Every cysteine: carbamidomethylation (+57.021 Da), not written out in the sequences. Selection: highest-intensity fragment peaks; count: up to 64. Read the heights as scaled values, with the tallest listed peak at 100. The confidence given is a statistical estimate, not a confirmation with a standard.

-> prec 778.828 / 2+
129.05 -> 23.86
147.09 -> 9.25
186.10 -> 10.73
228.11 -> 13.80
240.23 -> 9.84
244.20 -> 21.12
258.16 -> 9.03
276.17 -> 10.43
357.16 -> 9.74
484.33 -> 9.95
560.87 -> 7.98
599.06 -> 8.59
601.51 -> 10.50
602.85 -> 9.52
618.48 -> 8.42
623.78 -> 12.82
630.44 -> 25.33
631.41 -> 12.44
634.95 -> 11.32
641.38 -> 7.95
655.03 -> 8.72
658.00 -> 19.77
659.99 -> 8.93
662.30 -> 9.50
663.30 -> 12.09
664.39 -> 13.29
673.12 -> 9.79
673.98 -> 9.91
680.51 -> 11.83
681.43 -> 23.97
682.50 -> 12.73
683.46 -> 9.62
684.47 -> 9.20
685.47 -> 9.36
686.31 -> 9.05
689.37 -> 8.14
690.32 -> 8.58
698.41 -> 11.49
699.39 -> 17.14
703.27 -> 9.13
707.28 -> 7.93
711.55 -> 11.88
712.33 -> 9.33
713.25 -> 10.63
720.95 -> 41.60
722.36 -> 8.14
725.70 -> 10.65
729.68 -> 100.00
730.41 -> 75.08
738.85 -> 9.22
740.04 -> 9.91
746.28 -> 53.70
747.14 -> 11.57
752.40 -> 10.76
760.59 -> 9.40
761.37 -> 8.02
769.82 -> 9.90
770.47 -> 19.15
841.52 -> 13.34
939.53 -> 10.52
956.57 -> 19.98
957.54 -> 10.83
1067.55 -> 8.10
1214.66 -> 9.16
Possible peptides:
  GSTEQDAAS[Phospho]PEKEK: firm
PTMs: phosphorylation on S9
Cleavages seen: 6 of 13
From protein: Amyloid beta precursor like protein 1 (APLP1, P51693)
Organism: Homo sapiens
Measured neutral mass: 1555.641 Da
Assigned peaks:
129.05 -> 23.86 "y1-H2O"
147.09 -> 9.25 "y1"
186.10 -> 10.73 "?"
228.11 -> 13.80 "b3-H2O"
240.23 -> 9.84 "?"
244.20 -> 21.12 "?"
258.16 -> 9.03 "y2-H2O"
276.17 -> 10.43 "y2"
357.16 -> 9.74 "b4-H2O"
484.33 -> 9.95 "?"
560.87 -> 7.98 "?"
599.06 -> 8.59 "?"
601.51 -> 10.50 "?"
602.85 -> 9.52 "?"
618.48 -> 8.42 "b6"
623.78 -> 12.82 "?"
630.44 -> 25.33 "y5"
631.41 -> 12.44 "y5 iso1"
634.95 -> 11.32 "?"
641.38 -> 7.95 "b12(2+)"
655.03 -> 8.72 "?"
658.00 -> 19.77 "y12-H3PO4(2+)"
659.99 -> 8.93 "?"
662.30 -> 9.50 "?"
663.30 -> 12.09 "?"
664.39 -> 13.29 "?"
673.12 -> 9.79 "?"
673.98 -> 9.91 "?"
680.51 -> 11.83 "?"
681.43 -> 23.97 "?"
682.50 -> 12.73 "?"
683.46 -> 9.62 "?"
684.47 -> 9.20 "?"
685.47 -> 9.36 "?"
686.31 -> 9.05 "?"
689.37 -> 8.14 "b7"
690.32 -> 8.58 "?"
698.41 -> 11.49 "?"
699.39 -> 17.14 "y6-H3PO4"
703.27 -> 9.13 "?"
707.28 -> 7.93 "y12(2+)"
711.55 -> 11.88 "?"
712.33 -> 9.33 "?"
713.25 -> 10.63 "?"
720.95 -> 41.60 "?"
722.36 -> 8.14 "?"
725.70 -> 10.65 "?"
729.68 -> 100.00 "prec-H3PO4(2+)"
730.41 -> 75.08 "?"
738.85 -> 9.22 "?"
740.04 -> 9.91 "?"
746.28 -> 53.70 "?"
747.14 -> 11.57 "?"
752.40 -> 10.76 "?"
760.59 -> 9.40 "?"
761.37 -> 8.02 "?"
769.82 -> 9.90 "prec-H2O(2+)"
770.47 -> 19.15 "?"
841.52 -> 13.34 "y8-H3PO4"
939.53 -> 10.52 "y8"
956.57 -> 19.98 "y9-H3PO4"
957.54 -> 10.83 "y9-H3PO4 iso1"
1067.55 -> 8.10 "?"
1214.66 -> 9.16 "?"

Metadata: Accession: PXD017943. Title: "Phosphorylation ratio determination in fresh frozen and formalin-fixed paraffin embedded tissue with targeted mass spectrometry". Organism of origin: Homo sapiens. Recorded for this sample: material: fresh frozen brain tissue; clinical group: normal brain. The mass spectrometer was Orbitrap Fusion Lumos. Fragments were measured at unit resolution, so match them within 0.5 m/z.